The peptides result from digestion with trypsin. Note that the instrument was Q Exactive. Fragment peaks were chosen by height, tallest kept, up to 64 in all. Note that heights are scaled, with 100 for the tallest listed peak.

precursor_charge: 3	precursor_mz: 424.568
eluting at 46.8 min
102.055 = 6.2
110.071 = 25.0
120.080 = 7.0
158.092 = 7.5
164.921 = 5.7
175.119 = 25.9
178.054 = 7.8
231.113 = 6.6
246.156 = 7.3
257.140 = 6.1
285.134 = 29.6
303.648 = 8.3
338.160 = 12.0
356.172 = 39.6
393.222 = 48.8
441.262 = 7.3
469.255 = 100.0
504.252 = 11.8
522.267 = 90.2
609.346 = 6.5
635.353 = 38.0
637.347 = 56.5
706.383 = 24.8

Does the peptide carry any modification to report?
No.

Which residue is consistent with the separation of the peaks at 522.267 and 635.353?
For a gap of 113.086, the match is leucine or isoleucine (L/I), with residue mass 113.084.

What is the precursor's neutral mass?
By the relation M = (m/z − 1.00728) × 3, M is 1270.682 Da.

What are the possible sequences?
- HFALPAIEFAR (prob. 0.99)

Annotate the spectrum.
y1	175.12
y2	246.16
y3	393.22
y4	522.27
y5	635.35
y6	706.38
b2	285.13
b3	356.17
b4	469.26
b6	637.35
y1-NH3	158.09
y4-H2O	504.25
b3-H2O	338.16
a2	257.14
a4	441.26
a6	609.35
imm. E	102.06
imm. H	110.07
imm. F	120.08

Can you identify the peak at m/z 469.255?
The m/z 469.255 peak is b4, meaning the first 4 residues (HFAL), charge 1+.

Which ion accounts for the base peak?
That peak, m/z 469.255, is b4: the first 4 residues (HFAL), charge 1+.

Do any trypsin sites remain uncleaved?
There are none.